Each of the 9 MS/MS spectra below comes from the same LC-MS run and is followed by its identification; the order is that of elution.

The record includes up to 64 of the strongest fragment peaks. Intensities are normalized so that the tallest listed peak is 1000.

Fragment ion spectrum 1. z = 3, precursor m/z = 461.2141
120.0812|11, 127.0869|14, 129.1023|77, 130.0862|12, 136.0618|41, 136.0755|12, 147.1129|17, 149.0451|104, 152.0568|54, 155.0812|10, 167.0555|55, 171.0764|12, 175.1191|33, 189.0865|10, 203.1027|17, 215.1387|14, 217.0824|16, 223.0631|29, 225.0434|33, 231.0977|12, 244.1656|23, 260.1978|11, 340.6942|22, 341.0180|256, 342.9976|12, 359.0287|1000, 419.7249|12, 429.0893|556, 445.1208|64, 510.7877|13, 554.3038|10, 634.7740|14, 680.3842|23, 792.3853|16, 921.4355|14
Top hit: LSEMESDKAESR
Probability correct: 90%
Chemical formula: C54H92N16O24S; Bonds covered: 4 of 11
Explained peaks:
- 175.1191: y1
- 792.3853: y7
- 921.4355: y8
- 634.7740: y11++

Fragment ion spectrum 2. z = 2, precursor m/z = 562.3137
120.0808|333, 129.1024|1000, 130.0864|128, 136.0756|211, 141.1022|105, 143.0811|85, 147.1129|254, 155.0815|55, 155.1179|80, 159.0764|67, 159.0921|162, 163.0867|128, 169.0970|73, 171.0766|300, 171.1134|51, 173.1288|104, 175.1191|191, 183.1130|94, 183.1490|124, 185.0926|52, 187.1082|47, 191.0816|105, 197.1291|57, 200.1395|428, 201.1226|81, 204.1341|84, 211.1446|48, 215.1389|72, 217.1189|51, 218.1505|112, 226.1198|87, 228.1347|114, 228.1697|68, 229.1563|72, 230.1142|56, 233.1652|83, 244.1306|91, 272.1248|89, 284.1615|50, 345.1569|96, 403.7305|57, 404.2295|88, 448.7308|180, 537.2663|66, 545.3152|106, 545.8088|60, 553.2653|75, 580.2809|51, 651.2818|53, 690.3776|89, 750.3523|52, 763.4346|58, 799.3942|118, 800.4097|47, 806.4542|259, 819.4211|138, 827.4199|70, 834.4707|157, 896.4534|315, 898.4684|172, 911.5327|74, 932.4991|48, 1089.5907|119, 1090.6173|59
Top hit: KVPGYGEFVK
Probability correct: 90%
Chemical formula: C54H82N12O14; Bonds covered: 4 of 9
Explained peaks:
- 147.1129: y1
- 799.3942: y7
- 896.4534: y8
- 448.7308: y8++
- 228.1697: b2
- 545.3152: b5
- 129.1024: y1-H2O
- 130.0864: y1-NH3
- 229.1563: y2-NH3
- 211.1446: b2-NH3
- 651.2818: int. PGYGEF
- 120.0808: imm. F
- 136.0756: imm. Y

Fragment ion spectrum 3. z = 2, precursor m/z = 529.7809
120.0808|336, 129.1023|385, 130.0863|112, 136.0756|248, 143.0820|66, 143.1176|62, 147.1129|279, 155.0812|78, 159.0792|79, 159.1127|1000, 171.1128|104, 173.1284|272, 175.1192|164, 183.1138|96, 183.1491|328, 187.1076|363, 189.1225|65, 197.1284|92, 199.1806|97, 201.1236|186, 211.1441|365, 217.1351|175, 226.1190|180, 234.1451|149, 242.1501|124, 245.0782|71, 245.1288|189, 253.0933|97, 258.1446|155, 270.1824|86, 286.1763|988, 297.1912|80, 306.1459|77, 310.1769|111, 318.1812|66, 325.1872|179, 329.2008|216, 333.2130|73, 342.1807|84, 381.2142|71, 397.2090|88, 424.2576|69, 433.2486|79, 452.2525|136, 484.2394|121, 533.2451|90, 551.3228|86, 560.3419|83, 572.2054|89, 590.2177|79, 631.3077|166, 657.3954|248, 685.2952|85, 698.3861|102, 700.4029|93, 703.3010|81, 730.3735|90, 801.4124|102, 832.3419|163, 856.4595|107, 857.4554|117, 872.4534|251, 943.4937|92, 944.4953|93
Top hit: SVAAVFSYSK
Probability correct: 99%
Chemical formula: C49H75N11O15; Bonds covered: 8 of 9
Explained peaks:
- 147.1129: y1
- 234.1451: y2
- 397.2090: y3
- 484.2394: y4
- 631.3077: y5
- 730.3735: y6
- 801.4124: y7
- 872.4534: y8
- 187.1076: b2
- 258.1446: b3
- 129.1023: y1-H2O
- 130.0863: y1-NH3
- 159.1127: a2
- 242.1501: int. VAA
- 318.1812: int. AVF
- 120.0808: imm. F
- 136.0756: imm. Y

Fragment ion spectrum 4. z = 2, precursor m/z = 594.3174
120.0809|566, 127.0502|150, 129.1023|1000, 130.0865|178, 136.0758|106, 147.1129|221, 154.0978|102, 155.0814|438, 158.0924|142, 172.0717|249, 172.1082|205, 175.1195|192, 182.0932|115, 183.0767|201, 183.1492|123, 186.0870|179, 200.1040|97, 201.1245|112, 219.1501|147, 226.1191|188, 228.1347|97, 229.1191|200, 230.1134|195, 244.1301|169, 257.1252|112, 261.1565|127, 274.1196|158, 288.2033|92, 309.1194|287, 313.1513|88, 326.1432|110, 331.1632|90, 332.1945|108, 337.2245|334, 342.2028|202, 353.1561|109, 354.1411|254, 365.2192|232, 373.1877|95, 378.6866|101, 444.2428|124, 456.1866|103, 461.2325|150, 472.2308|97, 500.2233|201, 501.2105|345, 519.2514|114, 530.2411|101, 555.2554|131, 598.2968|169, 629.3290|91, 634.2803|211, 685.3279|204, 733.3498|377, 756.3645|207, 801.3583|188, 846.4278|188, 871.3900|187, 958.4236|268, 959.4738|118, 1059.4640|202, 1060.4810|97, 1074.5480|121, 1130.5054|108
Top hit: IDLLVDQTDR
Probability correct: 99%
Chemical formula: C50H86N14O19; Bonds covered: 7 of 9
Explained peaks:
- 175.1195: y1
- 519.2514: y4
- 634.2803: y5
- 733.3498: y6
- 846.4278: y7
- 1074.5480: y9
- 229.1191: b2
- 342.2028: b3
- 158.0924: y1-NH3
- 373.1877: y3-H2O
- 201.1245: a2

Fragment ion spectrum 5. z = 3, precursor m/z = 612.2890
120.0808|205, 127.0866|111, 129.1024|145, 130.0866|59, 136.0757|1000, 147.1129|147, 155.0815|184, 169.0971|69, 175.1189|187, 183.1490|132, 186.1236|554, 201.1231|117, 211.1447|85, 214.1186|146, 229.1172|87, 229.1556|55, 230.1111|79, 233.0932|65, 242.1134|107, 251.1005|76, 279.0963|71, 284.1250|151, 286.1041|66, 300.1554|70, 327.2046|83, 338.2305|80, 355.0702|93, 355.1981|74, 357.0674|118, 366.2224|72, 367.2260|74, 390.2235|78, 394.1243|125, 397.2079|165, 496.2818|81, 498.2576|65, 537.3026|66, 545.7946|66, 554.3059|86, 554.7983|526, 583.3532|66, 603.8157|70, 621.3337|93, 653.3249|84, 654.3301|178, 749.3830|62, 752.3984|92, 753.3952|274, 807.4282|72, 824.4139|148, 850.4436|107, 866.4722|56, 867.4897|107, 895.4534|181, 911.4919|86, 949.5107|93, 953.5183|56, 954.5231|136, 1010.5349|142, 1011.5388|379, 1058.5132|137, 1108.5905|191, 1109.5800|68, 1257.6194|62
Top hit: YDDLAAQYAASEFKDK
Probability correct: 99%
Chemical formula: C82H119N19O29; Bonds covered: 8 of 15; Protein match: Protein disulfide-isomerase (PDI1, A0ABP0CY69)
Explained peaks:
- 147.1129: y1
- 537.3026: y4
- 824.4139: y7
- 895.4534: y8
- 1058.5132: y9
- 1257.6194: y11
- 279.0963: b2
- 394.1243: b3
- 129.1024: y1-H2O
- 130.0866: y1-NH3
- 251.1005: a2
- 230.1111: int. AAS
- 300.1554: int. DLA
- 120.0808: imm. F
- 136.0757: imm. Y

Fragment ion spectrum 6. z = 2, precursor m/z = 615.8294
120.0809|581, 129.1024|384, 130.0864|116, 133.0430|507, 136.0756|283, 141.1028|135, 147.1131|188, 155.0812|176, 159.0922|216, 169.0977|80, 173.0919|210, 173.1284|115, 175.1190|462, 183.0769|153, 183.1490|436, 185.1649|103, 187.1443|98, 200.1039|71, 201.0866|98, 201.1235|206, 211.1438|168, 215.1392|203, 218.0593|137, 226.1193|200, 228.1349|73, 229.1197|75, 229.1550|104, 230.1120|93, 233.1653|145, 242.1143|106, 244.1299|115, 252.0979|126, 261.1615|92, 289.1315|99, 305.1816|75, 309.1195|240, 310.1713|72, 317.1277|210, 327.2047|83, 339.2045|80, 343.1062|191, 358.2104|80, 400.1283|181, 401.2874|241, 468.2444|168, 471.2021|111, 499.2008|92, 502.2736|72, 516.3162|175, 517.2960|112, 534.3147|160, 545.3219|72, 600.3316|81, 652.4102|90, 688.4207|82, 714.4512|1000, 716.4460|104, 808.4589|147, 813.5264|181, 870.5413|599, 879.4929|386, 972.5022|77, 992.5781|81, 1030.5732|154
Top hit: EAC[+57.0215]GVVVDLIR
Probability correct: 99%
Chemical formula: C52H91N15O17S; Bonds covered: 7 of 10
Explained peaks:
- 175.1190: y1
- 401.2874: y3
- 516.3162: y4
- 714.4512: y6
- 813.5264: y7
- 870.5413: y8
- 1030.5732: y9
- 201.0866: b2
- 183.0769: b2-H2O
- 343.1062: b3-H2O
- 400.1283: b4-H2O
- 499.2008: b5-H2O
- 173.0919: a2
- 317.1277: int. C[+57.0215]GV
- 133.0430: imm. C(cam)

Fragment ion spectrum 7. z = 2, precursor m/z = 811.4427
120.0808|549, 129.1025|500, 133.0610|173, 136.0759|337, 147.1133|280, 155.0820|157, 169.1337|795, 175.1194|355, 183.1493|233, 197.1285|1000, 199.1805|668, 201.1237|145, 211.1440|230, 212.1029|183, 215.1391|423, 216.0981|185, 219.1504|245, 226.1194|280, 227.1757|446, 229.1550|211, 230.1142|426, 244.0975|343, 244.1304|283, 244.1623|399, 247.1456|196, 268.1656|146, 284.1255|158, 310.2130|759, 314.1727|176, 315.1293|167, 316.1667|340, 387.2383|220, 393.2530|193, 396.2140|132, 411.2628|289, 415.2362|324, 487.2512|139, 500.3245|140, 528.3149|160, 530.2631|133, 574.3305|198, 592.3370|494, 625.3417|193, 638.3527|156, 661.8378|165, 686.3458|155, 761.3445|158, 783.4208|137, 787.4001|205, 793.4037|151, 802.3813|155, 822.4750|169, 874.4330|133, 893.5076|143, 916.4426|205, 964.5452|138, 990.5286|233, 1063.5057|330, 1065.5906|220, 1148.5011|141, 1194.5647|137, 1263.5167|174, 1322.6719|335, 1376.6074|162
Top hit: LLNDTTAAALGYGITK
Probability correct: 90%
Chemical formula: C72H120N18O24; Bonds covered: 7 of 15; Protein match: Adenyl-nucleotide exchange factor sse1 (SSE1, A0ABP0B896)
Explained peaks:
- 147.1133: y1
- 638.3527: y6
- 822.4750: y8
- 893.5076: y9
- 964.5452: y10
- 1065.5906: y11
- 227.1757: b2
- 129.1025: y1-H2O
- 199.1805: a2
- 136.0759: imm. Y

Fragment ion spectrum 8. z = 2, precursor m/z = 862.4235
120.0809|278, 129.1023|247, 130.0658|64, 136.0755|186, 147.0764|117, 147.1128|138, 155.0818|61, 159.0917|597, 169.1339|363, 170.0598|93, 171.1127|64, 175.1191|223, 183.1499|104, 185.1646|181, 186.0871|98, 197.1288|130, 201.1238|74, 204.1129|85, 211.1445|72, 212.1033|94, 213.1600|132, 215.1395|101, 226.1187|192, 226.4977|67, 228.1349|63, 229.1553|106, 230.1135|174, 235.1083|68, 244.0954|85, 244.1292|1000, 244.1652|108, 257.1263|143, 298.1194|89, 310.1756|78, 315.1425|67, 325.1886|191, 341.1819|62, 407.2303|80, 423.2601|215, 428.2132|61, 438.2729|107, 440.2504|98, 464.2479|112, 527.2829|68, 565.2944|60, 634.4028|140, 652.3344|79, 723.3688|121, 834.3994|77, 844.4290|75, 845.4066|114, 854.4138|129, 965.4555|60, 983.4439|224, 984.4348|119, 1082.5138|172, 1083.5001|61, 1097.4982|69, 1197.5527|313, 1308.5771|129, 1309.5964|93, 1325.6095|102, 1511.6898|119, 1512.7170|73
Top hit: LVWQDVEMASTGPYK
Probability correct: 99%
Chemical formula: C78H118N18O24S; Bonds covered: 13 of 14
Explained peaks:
- 147.1128: y1
- 310.1756: y2
- 407.2303: y3
- 464.2479: y4
- 565.2944: y5
- 652.3344: y6
- 723.3688: y7
- 854.4138: y8
- 983.4439: y9
- 1082.5138: y10
- 1197.5527: y11
- 1325.6095: y12
- 1511.6898: y13
- 213.1600: b2
- 129.1023: y1-H2O
- 965.4555: y9-H2O
- 1308.5771: y12-NH3
- 984.4348: b8-NH3
- 185.1646: a2
- 136.0755: imm. Y
- 159.0917: imm. W

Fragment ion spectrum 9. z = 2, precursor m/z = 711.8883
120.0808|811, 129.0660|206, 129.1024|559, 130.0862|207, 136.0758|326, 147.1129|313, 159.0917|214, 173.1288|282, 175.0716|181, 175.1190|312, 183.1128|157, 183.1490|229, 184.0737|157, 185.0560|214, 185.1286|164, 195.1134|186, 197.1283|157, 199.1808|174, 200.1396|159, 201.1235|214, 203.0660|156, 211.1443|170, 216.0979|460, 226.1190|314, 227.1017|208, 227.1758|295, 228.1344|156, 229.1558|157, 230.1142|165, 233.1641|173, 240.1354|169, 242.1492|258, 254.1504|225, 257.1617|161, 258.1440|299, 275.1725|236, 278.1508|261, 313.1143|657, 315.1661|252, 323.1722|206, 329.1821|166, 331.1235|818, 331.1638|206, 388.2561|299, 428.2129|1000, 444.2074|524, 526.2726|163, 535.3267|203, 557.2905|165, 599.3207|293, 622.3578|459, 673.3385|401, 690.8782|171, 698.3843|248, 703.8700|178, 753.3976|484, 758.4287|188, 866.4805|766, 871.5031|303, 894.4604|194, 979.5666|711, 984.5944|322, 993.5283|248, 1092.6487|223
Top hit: DSQIILMSFLQK
Probability correct: 99%
Chemical formula: C64H107N15O19S; Bonds covered: 10 of 11
Explained peaks:
- 147.1129: y1
- 275.1725: y2
- 388.2561: y3
- 535.3267: y4
- 622.3578: y5
- 753.3976: y6
- 866.4805: y7
- 979.5666: y8
- 1092.6487: y9
- 203.0660: b2
- 331.1235: b3
- 444.2074: b4
- 557.2905: b5
- 129.1024: y1-H2O
- 130.0862: y1-NH3
- 257.1617: y2-H2O
- 258.1440: y2-NH3
- 185.0560: b2-H2O
- 313.1143: b3-H2O
- 175.0716: a2
- 199.1808: int. II-CO
- 216.0979: int. SQ
- 227.1758: int. II
- 242.1492: int. QI
- 329.1821: int. SQI
- 120.0808: imm. F

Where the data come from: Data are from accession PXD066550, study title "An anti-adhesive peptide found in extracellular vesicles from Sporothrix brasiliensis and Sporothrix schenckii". Sample source (organism): Sporothrix sp. Digestion enzyme: trypsin. The measurements used Orbitrap Exploris 480 as the mass spectrometer and HCD for fragmentation.